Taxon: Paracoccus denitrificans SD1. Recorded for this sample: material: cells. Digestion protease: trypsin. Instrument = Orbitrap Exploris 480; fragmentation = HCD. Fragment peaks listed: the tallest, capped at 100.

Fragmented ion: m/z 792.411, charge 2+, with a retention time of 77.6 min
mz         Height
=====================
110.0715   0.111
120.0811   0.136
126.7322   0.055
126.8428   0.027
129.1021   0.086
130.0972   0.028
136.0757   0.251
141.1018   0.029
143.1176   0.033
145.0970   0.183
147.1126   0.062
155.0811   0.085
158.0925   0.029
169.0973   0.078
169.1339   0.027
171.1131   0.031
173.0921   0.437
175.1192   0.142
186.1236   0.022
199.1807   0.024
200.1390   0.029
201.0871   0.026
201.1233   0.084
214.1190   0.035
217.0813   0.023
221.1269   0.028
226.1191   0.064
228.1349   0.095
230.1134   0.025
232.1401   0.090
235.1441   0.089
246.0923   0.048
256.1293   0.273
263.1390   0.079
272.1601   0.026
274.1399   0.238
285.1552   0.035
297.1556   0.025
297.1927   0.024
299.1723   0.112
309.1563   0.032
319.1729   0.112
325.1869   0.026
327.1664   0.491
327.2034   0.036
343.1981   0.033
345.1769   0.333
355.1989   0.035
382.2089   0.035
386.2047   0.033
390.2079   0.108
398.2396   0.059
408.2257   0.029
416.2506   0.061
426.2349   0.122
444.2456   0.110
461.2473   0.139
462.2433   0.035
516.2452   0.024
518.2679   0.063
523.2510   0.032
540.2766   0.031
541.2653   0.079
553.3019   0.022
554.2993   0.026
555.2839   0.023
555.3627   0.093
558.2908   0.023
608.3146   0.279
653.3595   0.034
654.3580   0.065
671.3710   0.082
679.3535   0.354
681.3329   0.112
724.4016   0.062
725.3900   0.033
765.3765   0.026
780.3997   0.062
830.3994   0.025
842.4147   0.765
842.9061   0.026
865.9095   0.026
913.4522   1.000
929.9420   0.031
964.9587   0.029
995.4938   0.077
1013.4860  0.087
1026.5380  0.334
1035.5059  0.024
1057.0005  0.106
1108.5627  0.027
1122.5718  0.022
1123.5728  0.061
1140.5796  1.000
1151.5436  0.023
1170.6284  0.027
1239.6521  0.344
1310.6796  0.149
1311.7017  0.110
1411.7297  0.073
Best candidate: TATAVNLAYAFAASGR 99%
Modified residues: none | Theoretical neutral mass: 1582.8104 Da | Share of listed intensity explained: 79% | Bond coverage: 14 of 15 | Taxon: Paracoccus denitrificans | Measured neutral mass: 1582.807 Da
Annotated peaks: 175.1192 is y1; 232.1401 is y2; 319.1729 is y3; 390.2079 is y4; 461.2473 is y5; 608.3146 is y6; 679.3535 is y7; 842.4147 is y8; 913.4522 is y9; 1026.5380 is y10; 1140.5796 is y11; 1239.6521 is y12; 1310.6796 is y13; 1411.7297 is y14; 173.0921 is b2; 274.1399 is b3; 345.1769 is b4; 444.2456 is b5; 558.2908 is b6; 671.3710 is b7; 1123.5728 is b11; 158.0925 is y1-NH3; 1122.5718 is y11-H2O; 155.0811 is b2-H2O; 256.1293 is b3-H2O; 327.1664 is b4-H2O; 426.2349 is b5-H2O; 540.2766 is b6-H2O; 541.2653 is b6-NH3; 653.3595 is b7-H2O; 724.4016 is b8-H2O; 725.3900 is b8-NH3; 145.0970 is a2; 416.2506 is a5; 143.1176 is internal AV-CO; 171.1131 is internal AV; 186.1236 is internal VN-CO; 200.1390 is internal NL-CO; 214.1190 is internal VN; 228.1349 is internal NL; 230.1134 is internal AAS; 272.1601 is internal TAV; 285.1552 is internal AVN; 299.1723 is internal NLA; 327.2034 is internal VNL; 343.1981 is internal ATAV; 386.2047 is internal TAVN; 398.2396 is internal AVNL; 120.0811 is F immonium; 136.0757 is Y immonium